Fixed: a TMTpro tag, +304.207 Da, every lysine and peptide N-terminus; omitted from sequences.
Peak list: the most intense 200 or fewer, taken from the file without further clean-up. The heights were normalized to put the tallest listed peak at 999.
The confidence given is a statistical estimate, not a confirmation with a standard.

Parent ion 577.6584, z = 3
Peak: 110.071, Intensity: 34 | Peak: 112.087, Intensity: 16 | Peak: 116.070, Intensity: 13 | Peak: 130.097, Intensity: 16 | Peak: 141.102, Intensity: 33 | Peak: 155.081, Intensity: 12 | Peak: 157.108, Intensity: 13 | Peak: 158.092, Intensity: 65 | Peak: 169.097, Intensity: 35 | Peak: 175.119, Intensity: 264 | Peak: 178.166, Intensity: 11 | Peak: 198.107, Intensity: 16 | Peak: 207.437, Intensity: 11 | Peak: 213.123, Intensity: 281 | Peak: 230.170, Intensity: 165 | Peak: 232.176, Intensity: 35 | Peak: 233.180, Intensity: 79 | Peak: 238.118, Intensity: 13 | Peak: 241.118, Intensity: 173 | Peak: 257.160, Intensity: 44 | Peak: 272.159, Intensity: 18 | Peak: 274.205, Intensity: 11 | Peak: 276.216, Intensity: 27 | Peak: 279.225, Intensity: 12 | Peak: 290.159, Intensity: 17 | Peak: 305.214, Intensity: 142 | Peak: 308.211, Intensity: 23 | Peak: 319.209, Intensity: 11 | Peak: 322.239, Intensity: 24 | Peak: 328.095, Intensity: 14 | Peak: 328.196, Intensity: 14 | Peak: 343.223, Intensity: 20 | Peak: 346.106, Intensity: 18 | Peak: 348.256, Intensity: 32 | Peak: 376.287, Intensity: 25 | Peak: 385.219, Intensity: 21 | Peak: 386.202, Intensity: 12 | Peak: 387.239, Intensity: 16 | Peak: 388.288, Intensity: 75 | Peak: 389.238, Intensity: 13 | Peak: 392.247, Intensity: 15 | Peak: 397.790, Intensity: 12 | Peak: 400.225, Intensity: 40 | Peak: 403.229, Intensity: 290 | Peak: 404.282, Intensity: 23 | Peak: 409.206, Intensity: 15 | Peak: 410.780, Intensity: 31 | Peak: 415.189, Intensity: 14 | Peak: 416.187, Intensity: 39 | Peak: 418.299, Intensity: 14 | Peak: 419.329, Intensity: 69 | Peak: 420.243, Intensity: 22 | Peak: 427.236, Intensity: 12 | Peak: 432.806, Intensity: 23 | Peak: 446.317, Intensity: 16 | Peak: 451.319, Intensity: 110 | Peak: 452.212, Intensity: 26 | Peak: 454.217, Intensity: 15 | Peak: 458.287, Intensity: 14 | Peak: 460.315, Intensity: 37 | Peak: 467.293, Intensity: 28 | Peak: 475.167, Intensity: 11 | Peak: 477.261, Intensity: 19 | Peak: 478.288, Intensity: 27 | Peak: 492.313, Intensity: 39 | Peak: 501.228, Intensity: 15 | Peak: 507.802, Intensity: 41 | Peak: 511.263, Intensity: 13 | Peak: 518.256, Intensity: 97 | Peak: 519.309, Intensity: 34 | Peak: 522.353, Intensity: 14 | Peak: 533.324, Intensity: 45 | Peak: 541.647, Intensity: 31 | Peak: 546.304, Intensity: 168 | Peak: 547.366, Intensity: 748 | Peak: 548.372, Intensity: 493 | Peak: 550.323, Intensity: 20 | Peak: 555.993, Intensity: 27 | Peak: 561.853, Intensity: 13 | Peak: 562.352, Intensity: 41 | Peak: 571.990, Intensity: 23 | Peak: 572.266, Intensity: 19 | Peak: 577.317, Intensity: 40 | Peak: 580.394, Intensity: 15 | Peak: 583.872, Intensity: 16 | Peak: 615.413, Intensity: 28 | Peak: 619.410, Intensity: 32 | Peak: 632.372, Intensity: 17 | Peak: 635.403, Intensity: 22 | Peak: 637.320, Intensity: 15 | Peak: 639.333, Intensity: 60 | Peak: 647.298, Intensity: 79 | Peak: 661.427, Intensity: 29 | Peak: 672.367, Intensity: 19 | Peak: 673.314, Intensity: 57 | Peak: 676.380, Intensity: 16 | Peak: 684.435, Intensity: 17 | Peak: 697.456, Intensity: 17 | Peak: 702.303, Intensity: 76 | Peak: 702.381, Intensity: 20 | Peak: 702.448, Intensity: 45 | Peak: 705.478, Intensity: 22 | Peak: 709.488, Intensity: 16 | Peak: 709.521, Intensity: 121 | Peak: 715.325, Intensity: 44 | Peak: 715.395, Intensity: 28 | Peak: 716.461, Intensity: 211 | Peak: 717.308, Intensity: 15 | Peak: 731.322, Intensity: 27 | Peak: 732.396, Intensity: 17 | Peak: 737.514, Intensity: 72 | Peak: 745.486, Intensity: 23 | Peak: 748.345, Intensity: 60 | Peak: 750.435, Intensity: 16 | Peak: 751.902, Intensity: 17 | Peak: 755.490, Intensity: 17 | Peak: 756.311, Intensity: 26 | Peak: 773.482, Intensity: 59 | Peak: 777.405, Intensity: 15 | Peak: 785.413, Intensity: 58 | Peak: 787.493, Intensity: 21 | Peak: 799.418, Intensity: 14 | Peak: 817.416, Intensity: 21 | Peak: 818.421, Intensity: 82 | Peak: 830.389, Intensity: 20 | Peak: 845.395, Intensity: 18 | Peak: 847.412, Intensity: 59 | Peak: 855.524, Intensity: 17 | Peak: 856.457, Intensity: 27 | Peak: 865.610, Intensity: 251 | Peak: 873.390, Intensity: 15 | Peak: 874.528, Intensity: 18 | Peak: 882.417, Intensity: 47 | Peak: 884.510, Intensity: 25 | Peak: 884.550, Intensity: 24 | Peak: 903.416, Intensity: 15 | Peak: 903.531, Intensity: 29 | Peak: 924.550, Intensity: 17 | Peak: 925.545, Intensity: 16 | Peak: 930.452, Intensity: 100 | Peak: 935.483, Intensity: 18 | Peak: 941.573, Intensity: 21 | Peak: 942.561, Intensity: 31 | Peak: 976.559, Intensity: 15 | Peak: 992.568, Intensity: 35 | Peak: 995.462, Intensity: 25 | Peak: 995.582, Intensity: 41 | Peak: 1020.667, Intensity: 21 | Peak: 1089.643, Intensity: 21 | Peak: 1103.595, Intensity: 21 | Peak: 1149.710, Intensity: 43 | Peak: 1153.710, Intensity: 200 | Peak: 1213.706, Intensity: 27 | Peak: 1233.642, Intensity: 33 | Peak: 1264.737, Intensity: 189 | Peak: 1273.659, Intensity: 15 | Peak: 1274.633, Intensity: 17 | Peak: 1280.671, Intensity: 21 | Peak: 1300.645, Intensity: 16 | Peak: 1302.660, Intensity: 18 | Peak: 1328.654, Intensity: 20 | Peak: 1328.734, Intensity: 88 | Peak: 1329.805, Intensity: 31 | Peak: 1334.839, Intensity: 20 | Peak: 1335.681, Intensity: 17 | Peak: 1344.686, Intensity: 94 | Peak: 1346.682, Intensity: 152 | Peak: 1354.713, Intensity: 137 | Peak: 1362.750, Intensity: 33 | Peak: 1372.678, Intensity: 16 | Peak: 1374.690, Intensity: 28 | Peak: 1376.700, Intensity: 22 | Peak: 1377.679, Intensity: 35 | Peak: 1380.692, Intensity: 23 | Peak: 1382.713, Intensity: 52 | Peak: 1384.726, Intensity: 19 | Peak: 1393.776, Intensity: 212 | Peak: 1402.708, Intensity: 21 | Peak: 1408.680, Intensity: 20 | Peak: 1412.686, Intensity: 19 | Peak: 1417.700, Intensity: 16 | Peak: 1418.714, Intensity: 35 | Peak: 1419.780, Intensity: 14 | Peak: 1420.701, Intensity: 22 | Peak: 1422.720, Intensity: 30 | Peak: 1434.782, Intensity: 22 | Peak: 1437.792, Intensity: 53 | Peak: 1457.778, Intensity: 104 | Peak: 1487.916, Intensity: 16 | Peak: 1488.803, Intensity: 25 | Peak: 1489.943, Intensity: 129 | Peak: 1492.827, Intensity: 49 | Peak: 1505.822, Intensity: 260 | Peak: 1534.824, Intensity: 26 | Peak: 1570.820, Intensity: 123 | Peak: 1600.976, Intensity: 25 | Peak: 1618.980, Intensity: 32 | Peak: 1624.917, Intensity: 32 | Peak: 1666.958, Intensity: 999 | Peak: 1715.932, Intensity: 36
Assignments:
ion	m/z
y1 +R	175.119
y3 +EV	403.229
y4 +D	518.256
y5 +E	647.298
y6 +T	748.345
y7 +V	847.412
b1 +K	737.514
b2 +M[+15.9949]	884.550
b3^2 +V	492.313
b5 +TE	1213.706
b6 +D	1328.734
b7 +E	1457.778
y1-H2O	157.108
y1-NH3	158.092
y2-NH3	257.160
y3-H2O	385.219
y3-NH3	386.202
y4-NH3	501.228
y6-NH3	731.322
y7-NH3	830.389
y8-CH4SO	930.452
b4-CH4SO	1020.667
b5-CH4SO	1149.710
b6-CH4SO	1264.737
b7-CH4SO	1393.776
a1	709.521
imm(R-NH3)	112.087
whole tag	305.214
Top candidate: KM[+15.9949]VTEDEVR
Confidence: high, 99%
PTMs: oxidation on M2 | Formula: C61[13C]14H129N15[15N]4O24S | Monoisotopic mass: 1729.9530 Da | Backbone bonds with an ion: 8 of 8 | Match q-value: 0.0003 | Source protein: Large ribosomal subunit protein mL39 (Mrpl39, Q9JKF7) | Position in protein: 319-327 | Taxon: Mus musculus | Measured neutral mass: 1729.953 Da

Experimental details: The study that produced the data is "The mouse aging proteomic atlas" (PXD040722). Sample species: Mus musculus. Recorded for this sample: strain: C57BL/6J; genotype: wild type; mixed in run: ages 6, 15, 24 and 30 months. Protein cleavage by trypsin. Instrument of acquisition: Orbitrap Fusion Lumos.